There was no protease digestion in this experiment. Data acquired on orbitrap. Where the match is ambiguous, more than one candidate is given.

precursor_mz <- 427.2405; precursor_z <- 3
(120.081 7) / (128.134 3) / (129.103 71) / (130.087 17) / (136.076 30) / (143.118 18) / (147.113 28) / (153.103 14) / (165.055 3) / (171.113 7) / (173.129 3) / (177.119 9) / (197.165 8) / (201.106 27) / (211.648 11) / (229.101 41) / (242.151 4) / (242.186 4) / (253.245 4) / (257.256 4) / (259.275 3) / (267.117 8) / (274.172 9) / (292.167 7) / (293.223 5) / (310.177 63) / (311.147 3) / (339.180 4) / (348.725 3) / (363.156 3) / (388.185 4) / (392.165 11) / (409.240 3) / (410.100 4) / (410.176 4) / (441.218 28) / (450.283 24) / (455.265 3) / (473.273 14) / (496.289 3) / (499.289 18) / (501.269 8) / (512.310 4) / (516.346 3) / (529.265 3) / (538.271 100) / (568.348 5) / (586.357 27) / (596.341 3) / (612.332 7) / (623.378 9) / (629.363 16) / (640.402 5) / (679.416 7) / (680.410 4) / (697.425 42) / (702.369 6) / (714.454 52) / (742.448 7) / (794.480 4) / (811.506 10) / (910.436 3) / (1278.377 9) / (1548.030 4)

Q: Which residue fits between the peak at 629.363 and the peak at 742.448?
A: Here the gap is 113.085, a match for leucine or isoleucine (L/I) with its residue mass of 113.084.

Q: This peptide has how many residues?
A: Residues: 11.

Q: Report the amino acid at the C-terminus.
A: K, lysine.

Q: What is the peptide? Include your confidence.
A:
#1 KLKSDGIPMYK, probability 99%

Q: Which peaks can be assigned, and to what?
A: 129.103 -> y1-H2O; 130.087 -> y1-NH3; 136.076 -> imm(Y); 147.113 -> y1; 242.186 -> b2; 292.167 -> y2-H2O; 310.177 -> y2; 388.185 -> int(KSDG); 392.165 -> int(PMY); 441.218 -> y3; 538.271 -> y4; 612.332 -> b6-NH3; 629.363 -> b6; 714.454 -> a7; 742.448 -> b7; 910.436 -> y8

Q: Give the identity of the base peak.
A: You are looking at y4 at m/z 538.271, which corresponds to the last 4 residues (PMYK), charge 1+.

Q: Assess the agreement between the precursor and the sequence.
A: Computed m/z 427.2408, giving -0.7 ppm error.

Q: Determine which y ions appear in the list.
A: y1, y2, y3, y4 and y8.